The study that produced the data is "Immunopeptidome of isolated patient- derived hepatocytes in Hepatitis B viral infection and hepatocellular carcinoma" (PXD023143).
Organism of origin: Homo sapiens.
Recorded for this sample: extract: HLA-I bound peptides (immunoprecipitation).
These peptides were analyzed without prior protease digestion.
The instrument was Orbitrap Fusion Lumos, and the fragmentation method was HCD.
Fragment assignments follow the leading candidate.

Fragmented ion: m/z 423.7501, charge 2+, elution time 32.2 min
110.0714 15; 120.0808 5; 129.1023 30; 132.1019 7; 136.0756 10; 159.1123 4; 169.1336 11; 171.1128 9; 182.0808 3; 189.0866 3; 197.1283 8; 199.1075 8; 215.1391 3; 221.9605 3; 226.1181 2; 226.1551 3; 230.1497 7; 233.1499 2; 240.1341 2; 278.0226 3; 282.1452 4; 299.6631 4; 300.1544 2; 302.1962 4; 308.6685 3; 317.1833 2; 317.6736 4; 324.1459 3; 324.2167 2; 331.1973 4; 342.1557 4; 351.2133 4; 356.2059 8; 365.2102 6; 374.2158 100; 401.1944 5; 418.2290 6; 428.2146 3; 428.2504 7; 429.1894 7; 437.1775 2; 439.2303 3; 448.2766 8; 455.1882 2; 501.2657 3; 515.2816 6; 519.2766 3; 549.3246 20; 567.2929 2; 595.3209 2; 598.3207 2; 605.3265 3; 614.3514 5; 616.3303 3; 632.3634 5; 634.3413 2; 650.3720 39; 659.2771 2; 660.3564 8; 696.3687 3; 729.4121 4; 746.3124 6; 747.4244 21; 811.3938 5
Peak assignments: y1 (132.1019), a2 (169.1336), int(PT-CO) (171.1128), int(ST) (189.0866), b2 (197.1283), int(PT) (199.1075), y2-H2O (215.1391), int(TK) (230.1497), y2 (233.1499), int(PTT-H2O) (282.1452), int(PTT) (300.1544), int(TKS) (317.1833), int(TTK) (331.1973), y7-H2O(2+) (365.2102), y7(2+) (374.2158), int(TTKS) (418.2290), int(PTTK) (428.2504), y4 (448.2766), int(PTTKS) (515.2816), y5 (549.3246), b6 (614.3514), int(PTTKST) (616.3303), y6-H2O (632.3634), y6 (650.3720), y7-H2O (729.4121), y7 (747.4244)
Best candidate: VPTTKSTL
Confidence: 0.99
Chemical formula: C37H67N9O13
Explained intensity: 62%
Bonds covered: 6 of 7
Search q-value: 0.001
Measured neutral mass: 845.486 Da